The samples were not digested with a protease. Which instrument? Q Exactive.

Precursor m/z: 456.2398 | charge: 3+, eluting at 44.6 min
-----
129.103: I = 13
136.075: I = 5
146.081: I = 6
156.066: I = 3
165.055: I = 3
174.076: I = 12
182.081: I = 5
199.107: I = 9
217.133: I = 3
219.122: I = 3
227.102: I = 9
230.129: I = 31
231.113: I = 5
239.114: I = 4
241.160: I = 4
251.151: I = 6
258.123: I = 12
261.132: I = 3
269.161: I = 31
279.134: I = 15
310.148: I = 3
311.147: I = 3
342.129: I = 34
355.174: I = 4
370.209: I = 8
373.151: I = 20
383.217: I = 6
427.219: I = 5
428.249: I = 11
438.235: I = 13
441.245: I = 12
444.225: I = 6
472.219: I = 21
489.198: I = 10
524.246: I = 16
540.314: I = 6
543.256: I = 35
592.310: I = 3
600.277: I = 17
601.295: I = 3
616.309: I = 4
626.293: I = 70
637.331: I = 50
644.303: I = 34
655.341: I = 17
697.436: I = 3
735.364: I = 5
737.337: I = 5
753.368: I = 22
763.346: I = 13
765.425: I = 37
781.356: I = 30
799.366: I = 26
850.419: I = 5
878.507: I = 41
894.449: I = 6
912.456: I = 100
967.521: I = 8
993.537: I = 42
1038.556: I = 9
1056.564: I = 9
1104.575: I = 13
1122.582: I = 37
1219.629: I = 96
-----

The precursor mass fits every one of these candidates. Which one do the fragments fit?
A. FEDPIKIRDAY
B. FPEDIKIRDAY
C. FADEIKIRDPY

Choose B, FPEDIKIRDAY. The matched b and y ions number 8 for A, 10 for B and 3 for C.

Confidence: 99%
Assigned peaks: 136.075 is imm. Y, 182.081 is y1, 217.133 is a2, 342.129 is internal PED, 383.217 is y6++, 489.198 is b4, 524.246 is y4, 637.331 is y5, 765.425 is y6, 878.507 is y7, 993.537 is y8, 1104.575 is y9-H2O, 1122.582 is y9, 1219.629 is y10